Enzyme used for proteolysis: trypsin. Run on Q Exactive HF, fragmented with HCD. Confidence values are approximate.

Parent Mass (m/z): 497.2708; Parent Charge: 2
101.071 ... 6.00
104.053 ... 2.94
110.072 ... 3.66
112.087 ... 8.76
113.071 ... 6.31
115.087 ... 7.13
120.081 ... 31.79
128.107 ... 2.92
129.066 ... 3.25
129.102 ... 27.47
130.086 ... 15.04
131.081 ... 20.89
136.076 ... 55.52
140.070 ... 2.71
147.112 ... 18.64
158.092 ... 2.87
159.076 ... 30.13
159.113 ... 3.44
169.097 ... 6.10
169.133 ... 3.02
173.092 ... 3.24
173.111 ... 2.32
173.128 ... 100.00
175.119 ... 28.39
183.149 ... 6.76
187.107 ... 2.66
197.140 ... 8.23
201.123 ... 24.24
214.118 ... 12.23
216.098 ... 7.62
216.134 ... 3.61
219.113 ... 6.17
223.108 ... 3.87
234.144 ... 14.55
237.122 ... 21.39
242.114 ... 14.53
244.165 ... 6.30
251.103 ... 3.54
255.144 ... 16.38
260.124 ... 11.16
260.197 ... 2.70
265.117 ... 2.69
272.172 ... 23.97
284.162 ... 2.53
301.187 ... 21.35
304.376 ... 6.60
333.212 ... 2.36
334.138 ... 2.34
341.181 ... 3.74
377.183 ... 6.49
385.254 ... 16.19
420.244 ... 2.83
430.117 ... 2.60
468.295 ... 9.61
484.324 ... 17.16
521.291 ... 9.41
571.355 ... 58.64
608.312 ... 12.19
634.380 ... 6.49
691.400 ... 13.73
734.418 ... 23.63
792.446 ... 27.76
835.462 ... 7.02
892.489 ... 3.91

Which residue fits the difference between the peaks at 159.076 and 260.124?
Gap 101.048: threonine (T), residue mass 101.048.

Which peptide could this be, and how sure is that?
  TGTYSVIPR (confidence 99%)

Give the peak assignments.
112.087: R-NH3 immonium, 131.081: a_2, 136.076: Y immonium, 158.092: y_1-NH3, 159.076: b_2, 175.119: y_1, 242.114: b_3-H2O, 255.144: y_2-NH3, 260.124: b_3, 272.172: y_2, 385.254: y_3, 484.324: y_4, 571.355: y_5, 734.418: y_6, 835.462: y_7, 892.489: y_8

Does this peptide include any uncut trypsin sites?
None present.

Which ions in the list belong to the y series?
y1, y2, y3, y4, y5, y6, y7 and y8.

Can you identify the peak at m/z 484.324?
That peak, m/z 484.324, is y_4: the last 4 residues (VIPR), charge 1+.